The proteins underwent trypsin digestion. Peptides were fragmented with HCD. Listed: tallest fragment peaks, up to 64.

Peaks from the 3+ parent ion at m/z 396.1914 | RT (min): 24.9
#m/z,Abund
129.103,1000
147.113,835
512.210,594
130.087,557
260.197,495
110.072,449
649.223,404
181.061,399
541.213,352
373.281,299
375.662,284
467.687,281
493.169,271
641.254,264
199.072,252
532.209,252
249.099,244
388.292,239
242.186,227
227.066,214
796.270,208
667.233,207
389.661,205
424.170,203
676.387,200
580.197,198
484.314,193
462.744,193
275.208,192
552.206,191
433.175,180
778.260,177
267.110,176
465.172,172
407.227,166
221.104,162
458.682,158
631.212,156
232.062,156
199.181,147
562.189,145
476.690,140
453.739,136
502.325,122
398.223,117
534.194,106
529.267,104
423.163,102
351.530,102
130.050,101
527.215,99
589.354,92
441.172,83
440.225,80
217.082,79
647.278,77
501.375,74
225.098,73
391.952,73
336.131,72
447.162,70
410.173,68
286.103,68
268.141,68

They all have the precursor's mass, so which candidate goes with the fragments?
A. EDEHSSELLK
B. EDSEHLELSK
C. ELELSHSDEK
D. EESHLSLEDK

A
Match counts for b and y ions: 8 for A, 3 for B, 2 for C and 2 for D.

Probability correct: 99%
What each peak is: imm(H) = 110.072 | y(1)-H2O+ = 129.103 | y(1)-NH3+ = 130.087 | y(1)+ = 147.113 | a(2)+ = 217.082 | b(2)-H2O+ = 227.066 | y(2)-H2O+ = 242.186 | y(2)+ = 260.197 | y(3)+ = 373.281 | y(7)-H2O++ = 398.223 | y(7)++ = 407.227 | EHSS internal = 441.172 | y(8)-H2O++ = 462.744 | y(4)-H2O+ = 484.314 | b(4)-H2O+ = 493.169 | y(4)+ = 502.325 | y(9)++ = 529.267 | b(5)-H2O+ = 580.197 | y(5)+ = 589.354 | b(6)-H2O+ = 667.233 | y(6)+ = 676.387 | b(7)-H2O+ = 796.270